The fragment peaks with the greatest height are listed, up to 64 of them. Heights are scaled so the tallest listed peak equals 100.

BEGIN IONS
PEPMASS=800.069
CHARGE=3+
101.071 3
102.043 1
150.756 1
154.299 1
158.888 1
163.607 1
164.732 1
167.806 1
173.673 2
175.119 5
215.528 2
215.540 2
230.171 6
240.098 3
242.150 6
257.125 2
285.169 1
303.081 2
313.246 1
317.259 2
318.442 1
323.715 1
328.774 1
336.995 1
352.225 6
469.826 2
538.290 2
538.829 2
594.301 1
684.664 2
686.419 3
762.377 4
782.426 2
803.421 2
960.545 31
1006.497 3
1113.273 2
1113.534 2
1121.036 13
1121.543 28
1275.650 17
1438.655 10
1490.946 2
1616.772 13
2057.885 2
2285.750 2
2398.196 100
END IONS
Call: LQQQQRPEDAEDGAEGGGK(+229.16)R
Certainty: 0.90
Intensity explained: 70%; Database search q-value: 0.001; Protein match: RNA cytosine C(5)-methyltransferase NSUN2 (NSUN2, Q08J23); Measured neutral mass: 2397.185 Da
Fragment assignments: immonium Q at 101.071, y1 at 175.119, intact tag at 230.171, b2 at 242.150, y4^2+ at 323.715, y5^2+ at 352.225, y9^2+ at 538.290, y10-NH3^2+ at 594.301, y5-NH3 at 686.419, y19^3+ at 762.377, b6 at 782.426, y8 at 960.545, y11 at 1275.650, b12 at 1438.655, y14 at 1616.772, parent at 2398.196

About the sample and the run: Sample species: Homo sapiens. The sample: strain: iPSC line with NKX2-1 GFP and SFTPC tdTomato reporters; material: iPSC-derived alveolar epithelial type 2 cells; genotype: doxycycline-inducible KRAS G12D in AAVS1; extract: whole proteome; tmt mix: doxycycline vs vehicle. Protein cleavage by trypsin. Instrument: Q Exactive HF-X. Peaks come from MaxQuant's processed lists, in which most multiply charged fragments are given as 1+.